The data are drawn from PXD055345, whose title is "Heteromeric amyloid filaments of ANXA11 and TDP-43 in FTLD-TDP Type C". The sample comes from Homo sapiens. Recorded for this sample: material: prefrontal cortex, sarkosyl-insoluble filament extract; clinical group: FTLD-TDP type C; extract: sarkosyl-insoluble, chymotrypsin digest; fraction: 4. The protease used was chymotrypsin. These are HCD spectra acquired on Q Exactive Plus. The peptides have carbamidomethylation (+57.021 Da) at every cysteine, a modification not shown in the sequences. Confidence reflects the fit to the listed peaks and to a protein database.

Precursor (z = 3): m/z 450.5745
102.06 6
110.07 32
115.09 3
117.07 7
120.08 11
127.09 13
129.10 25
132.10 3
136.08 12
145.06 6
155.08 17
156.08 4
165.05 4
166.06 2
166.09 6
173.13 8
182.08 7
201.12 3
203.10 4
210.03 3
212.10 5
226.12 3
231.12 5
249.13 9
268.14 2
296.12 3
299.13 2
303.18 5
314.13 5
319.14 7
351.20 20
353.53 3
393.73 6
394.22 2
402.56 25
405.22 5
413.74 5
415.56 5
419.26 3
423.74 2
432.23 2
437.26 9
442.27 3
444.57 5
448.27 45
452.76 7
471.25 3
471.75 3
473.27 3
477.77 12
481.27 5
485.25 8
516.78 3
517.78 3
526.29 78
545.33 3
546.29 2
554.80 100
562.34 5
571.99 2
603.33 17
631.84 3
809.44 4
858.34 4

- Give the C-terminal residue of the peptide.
  Phenylalanine, symbol F.

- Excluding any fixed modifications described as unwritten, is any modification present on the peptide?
  No, nothing to report.

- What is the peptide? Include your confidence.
  1) SGPGPGAPGPRRPF | almost certain, 99%

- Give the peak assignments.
  117.07 is a2+, 120.08 is immonium F, 127.09 is GP-CO internal, 145.06 is b2+, 155.08 is GP internal, 166.09 is y1+, 212.10 is GPG internal, 226.12 is PGA internal, 299.13 is b4+, 402.56 is y12+++, 405.22 is y7-NH3++, 413.74 is y7++, 444.57 is precursor-H2O+++, 477.77 is y9++, 517.78 is y10-NH3++, 526.29 is y10++, 546.29 is y11-NH3++, 554.80 is y11++, 603.33 is y12++, 631.84 is y13++, 809.44 is y7-NH3+